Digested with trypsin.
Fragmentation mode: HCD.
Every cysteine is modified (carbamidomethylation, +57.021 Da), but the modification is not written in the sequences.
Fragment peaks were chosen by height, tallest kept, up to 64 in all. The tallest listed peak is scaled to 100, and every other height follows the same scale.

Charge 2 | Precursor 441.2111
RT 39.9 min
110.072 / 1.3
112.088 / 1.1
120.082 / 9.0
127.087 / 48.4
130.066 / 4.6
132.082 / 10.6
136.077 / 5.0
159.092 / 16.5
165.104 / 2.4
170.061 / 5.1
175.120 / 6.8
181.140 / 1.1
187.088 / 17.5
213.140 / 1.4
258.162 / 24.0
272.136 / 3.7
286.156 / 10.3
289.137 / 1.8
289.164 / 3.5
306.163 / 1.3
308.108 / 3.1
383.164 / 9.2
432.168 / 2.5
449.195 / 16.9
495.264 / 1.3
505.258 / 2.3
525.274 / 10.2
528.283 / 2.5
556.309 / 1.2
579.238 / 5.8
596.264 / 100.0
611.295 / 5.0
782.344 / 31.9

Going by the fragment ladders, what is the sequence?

The uncharged mass of the precursor at m/z 441.2111 (2+) is 880.408 Da.

y ions: C-terminus first, starting mass water plus a proton (19.018):
y1 175.120: +156.102 = R
y2 289.164: +114.044 = N
y3 449.195: +160.031 = C(+57.02)
y4 596.264: +147.069 = F
y5 782.344: +186.080 = W
Delta (MH+ - last y): 99.07 = V

VWFCNR matches; calculated mass 880.401 Da.

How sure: 99%
Peak annotations: immonium R-NH3 = 112.088, immonium F = 120.082, immonium W = 159.092, y1 = 175.120, a2 = 258.162, y2-NH3 = 272.136, b2 = 286.156, y2 = 289.164, FC internal = 308.108, y5-NH3^2 = 383.164, y3-NH3 = 432.168, y3 = 449.195, y4-NH3 = 579.238, y4 = 596.264, y5 = 782.344